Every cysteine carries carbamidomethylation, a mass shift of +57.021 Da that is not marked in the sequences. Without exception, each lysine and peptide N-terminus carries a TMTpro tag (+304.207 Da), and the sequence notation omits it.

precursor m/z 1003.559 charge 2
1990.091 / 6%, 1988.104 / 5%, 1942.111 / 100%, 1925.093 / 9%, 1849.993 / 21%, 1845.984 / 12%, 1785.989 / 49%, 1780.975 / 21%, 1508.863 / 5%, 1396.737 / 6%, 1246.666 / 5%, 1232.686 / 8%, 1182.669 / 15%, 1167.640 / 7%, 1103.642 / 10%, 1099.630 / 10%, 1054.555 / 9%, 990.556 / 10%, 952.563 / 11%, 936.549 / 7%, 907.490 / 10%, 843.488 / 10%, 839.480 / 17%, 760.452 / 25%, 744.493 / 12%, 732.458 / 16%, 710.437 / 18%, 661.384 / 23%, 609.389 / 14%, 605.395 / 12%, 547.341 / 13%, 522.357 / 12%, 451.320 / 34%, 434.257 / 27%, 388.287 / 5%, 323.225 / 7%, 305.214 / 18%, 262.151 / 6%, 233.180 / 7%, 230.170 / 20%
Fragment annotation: y1 at 451.320; y2 at 522.357; y3 at 609.389; y4 at 710.437; y5 at 839.480; y6 at 952.563; y7 at 1099.630; y8 at 1246.666; b1 at 434.257; b2 at 547.341; b3 at 661.384; b4 at 760.452; b5 at 907.490; b6 at 1054.555; b7 at 1167.640; y8-CH4SO at 1182.669; y11-CH4SO at 1508.863; b5-CH4SO at 843.488; b6-CH4SO at 990.556; b7-CH4SO at 1103.642; b8-CH4SO at 1232.686; a4 at 732.458; whole tag at 305.214
Likeliest peptide: ELNVM[Oxidation]FIETSAK
P(correct): 99%
Molecular formula: C77[13C]14H150N16[15N]4O27S
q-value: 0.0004
Residues whose order the peaks leave open: none

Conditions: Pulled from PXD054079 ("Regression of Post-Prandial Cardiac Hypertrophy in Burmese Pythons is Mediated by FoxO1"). Biological source: Python bivittatus. Experimental condition: material: heart ventricle tissue; mixed: pooled feeding timepoints (TMT multiplex). Digestion of the proteins employed trypsin. Acquired on Q Exactive HF-X. The software merged each recognised isotope cluster into one peak at charge 1.